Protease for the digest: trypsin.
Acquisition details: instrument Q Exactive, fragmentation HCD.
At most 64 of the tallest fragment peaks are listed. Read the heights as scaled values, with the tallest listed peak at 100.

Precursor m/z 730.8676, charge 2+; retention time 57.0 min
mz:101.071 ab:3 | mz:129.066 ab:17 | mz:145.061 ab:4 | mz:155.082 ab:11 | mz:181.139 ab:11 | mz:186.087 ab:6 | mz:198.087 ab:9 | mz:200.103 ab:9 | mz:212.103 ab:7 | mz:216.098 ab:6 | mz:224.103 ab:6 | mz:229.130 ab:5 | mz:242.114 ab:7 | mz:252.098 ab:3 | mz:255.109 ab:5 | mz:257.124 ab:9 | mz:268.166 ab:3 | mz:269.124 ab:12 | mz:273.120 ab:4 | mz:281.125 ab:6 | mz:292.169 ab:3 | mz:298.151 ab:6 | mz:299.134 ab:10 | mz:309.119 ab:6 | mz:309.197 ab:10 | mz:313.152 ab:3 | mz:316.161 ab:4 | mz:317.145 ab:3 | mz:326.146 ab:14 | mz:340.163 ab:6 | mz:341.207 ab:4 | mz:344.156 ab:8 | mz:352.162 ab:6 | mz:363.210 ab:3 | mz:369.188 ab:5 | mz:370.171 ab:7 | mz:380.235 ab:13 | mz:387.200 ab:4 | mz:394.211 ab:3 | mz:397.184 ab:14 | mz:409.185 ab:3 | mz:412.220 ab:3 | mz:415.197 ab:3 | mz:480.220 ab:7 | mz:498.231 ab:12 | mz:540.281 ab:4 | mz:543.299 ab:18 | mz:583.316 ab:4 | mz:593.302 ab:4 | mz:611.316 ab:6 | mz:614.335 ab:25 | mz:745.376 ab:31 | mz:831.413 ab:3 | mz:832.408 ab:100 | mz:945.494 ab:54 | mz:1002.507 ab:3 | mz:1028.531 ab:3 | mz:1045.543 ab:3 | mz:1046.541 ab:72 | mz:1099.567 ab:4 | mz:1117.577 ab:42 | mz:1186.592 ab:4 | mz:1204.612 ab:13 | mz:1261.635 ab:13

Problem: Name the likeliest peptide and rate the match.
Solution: AGAGSATLSMAYAGAR(+6.02) (secure, 99%)

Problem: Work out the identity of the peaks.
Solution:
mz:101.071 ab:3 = a2+ | mz:129.066 ab:17 = b2+ | mz:145.061 ab:4 = internal GS | mz:155.082 ab:11 = ? | mz:181.139 ab:11 = y1+ | mz:186.087 ab:6 = internal GAG | mz:198.087 ab:9 = internal AGS-H2O | mz:200.103 ab:9 = b3+ | mz:212.103 ab:7 = ? | mz:216.098 ab:6 = internal AGS | mz:224.103 ab:6 = ? | mz:229.130 ab:5 = a4+ | mz:242.114 ab:7 = ? | mz:252.098 ab:3 = ? | mz:255.109 ab:5 = ? | mz:257.124 ab:9 = b4+ | mz:268.166 ab:3 = ? | mz:269.124 ab:12 = ? | mz:273.120 ab:4 = internal GAGS | mz:281.125 ab:6 = ? | mz:292.169 ab:3 = y3-NH3+ | mz:298.151 ab:6 = ? | mz:299.134 ab:10 = ? | mz:309.119 ab:6 = ? | mz:309.197 ab:10 = y3+ | mz:313.152 ab:3 = ? | mz:316.161 ab:4 = a5+ | mz:317.145 ab:3 = internal GSAT | mz:326.146 ab:14 = b5-H2O+ | mz:340.163 ab:6 = ? | mz:341.207 ab:4 = ? | mz:344.156 ab:8 = b5+ | mz:352.162 ab:6 = ? | mz:363.210 ab:3 = y4-NH3+ | mz:369.188 ab:5 = ? | mz:370.171 ab:7 = ? | mz:380.235 ab:13 = y4+ | mz:387.200 ab:4 = a6+ | mz:394.211 ab:3 = ? | mz:397.184 ab:14 = b6-H2O+ | mz:409.185 ab:3 = ? | mz:412.220 ab:3 = ? | mz:415.197 ab:3 = b6+ | mz:480.220 ab:7 = ? | mz:498.231 ab:12 = b7-H2O+ | mz:540.281 ab:4 = ? | mz:543.299 ab:18 = y5+ | mz:583.316 ab:4 = ? | mz:593.302 ab:4 = ? | mz:611.316 ab:6 = b8-H2O+ | mz:614.335 ab:25 = y6+ | mz:745.376 ab:31 = y7+ | mz:831.413 ab:3 = ? | mz:832.408 ab:100 = y8+ | mz:945.494 ab:54 = y9+ | mz:1002.507 ab:3 = ? | mz:1028.531 ab:3 = y10-H2O+ | mz:1045.543 ab:3 = ? | mz:1046.541 ab:72 = y10+ | mz:1099.567 ab:4 = y11-H2O+ | mz:1117.577 ab:42 = y11+ | mz:1186.592 ab:4 = y12-H2O+ | mz:1204.612 ab:13 = y12+ | mz:1261.635 ab:13 = y13+

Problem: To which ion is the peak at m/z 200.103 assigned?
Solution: The peak at m/z 200.103 is assigned to b3+, which represents the first 3 residues (AGA), charge 1+.

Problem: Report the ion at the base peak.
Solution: Assignment for m/z 832.408: y8+, i.e. the last 8 residues (SMAYAGAR), charge 1+.

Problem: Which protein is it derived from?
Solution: Malate dehydrogenase, mitochondrial (MDH2, P40926), residues 242 to 257.